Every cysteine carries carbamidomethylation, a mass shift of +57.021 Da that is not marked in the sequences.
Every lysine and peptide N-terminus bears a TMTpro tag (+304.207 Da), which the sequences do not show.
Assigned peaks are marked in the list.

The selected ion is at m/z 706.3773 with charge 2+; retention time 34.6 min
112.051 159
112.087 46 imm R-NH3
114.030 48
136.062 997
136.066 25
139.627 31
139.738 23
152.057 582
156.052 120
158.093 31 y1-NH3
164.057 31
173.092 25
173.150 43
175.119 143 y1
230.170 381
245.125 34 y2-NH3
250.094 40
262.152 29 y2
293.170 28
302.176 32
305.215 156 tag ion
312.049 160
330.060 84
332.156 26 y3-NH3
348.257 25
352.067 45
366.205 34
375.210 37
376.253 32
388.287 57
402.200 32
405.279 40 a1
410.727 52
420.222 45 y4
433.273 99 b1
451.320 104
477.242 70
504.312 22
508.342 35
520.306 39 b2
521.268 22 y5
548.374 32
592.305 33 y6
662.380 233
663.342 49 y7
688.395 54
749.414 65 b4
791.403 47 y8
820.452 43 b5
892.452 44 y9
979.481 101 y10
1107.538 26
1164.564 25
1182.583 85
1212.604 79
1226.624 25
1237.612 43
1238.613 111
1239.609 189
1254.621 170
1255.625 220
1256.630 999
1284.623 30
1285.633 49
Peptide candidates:
  QSTQAATASSR (prob. 90%)
Mods: only the fixed ones | Calculated mass: 1410.7388 Da | Intensity explained: 16% | Cleavages seen: 9 of 10 | Species: Homo sapiens | Termini: one end was not made by the enzyme | Residues whose order the peaks leave open: A8-S9

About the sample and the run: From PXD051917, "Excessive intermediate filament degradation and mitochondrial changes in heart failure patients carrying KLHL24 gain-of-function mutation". The sample analysed here came from Homo sapiens. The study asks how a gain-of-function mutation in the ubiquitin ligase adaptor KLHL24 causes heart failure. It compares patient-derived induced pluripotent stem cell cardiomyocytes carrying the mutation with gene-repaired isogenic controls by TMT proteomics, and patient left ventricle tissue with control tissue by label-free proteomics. The protease here was trypsin. The mass spectrometer used was Orbitrap Exploris 480, with HCD as the fragmentation method.